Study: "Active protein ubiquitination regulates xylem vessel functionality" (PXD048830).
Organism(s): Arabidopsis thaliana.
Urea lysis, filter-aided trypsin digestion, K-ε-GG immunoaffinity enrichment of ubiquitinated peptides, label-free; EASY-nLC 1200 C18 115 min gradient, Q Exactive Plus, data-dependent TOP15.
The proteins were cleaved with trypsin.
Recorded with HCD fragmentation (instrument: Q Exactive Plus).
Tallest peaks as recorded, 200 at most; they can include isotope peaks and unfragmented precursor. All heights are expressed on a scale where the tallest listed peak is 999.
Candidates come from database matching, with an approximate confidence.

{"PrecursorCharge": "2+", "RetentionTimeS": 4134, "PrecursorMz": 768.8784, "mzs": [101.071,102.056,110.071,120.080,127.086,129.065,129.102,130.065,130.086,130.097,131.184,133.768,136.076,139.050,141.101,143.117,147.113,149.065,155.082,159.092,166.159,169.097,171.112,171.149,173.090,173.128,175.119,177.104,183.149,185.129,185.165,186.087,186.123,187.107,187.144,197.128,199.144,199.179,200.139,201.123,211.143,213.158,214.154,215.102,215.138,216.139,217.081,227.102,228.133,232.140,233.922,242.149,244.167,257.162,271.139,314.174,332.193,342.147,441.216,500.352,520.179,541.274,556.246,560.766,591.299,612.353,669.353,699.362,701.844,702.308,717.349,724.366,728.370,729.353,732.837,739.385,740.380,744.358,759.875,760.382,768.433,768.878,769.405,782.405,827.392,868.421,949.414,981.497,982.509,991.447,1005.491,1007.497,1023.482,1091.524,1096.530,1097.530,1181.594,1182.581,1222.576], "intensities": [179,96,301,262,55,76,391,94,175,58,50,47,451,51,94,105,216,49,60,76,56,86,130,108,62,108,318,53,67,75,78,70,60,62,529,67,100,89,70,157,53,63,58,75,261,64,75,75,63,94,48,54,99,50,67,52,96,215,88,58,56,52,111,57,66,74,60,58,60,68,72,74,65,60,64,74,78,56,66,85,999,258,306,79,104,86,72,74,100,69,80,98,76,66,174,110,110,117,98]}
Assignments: 332.193: y2, 739.385: y6, 868.421: y7, 981.497: y8, 1096.530: y9, 342.147: b3, 441.216: b4, 556.246: b5, 1091.524: b10, 724.366: b12^2+, 759.875: p-H2O^2+, 768.878: p^2+, 101.071: imm(Q), 102.056: imm(E), 110.071: imm(H), 760.382: p-H2O^2+ isotope, 1097.530: y9 isotope
Rank 1: [Gln->pyro-Glu]-QMVVDIEGHVNK[GG]A (90%)
Chemical formula: C65H105N19O22S; Mass error: +1.3 ppm; Cleavages seen: 8 of 12; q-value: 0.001; Measured neutral mass: 1535.742 Da